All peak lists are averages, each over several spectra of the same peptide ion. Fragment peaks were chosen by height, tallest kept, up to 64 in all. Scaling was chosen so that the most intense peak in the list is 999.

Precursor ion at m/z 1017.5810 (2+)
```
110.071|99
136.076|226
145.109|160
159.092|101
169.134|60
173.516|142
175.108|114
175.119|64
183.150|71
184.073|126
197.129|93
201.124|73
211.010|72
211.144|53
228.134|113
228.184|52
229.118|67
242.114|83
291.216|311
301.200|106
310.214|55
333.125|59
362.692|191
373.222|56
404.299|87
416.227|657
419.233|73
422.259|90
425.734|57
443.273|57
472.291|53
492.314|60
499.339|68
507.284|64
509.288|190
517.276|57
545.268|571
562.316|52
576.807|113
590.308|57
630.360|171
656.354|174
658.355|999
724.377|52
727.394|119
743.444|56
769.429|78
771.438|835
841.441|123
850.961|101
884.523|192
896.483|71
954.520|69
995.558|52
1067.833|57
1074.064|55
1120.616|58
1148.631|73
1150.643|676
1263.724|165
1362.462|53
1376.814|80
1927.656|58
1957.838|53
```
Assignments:
  291.216 y1
  422.259 y2
  509.288 y3
  656.354 y4
  727.394 y5
  841.441 y6
  954.520 y7
  1150.643 y9
  1263.724 y10
  1376.814 y11
  301.200 b2
  416.227 b3
  545.268 b4
  658.355 b5
  771.438 b6
  884.523 b7
  517.276 a4
  630.360 a5
  743.444 a6
  169.134 internal PV-CO
  183.150 internal IP-CO
  197.129 internal PV
  211.144 internal IP
  228.134 internal LN
  310.214 internal IPV
  145.109 cleaved tag
Top hit: [iTRAQ4plex]-GVDELIIPVLNAFSMK[iTRAQ4plex], probability 99%
Chemical formula: C88[13C]6H156N20[15N]2O25S | Theoretical neutral mass: 2033.1475 Da | Residues the ladder does not order: G1-V2, P8-V9

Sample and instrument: The biological source of the sample is Plasmodium falciparum. The spectra were recorded with HCD fragmentation.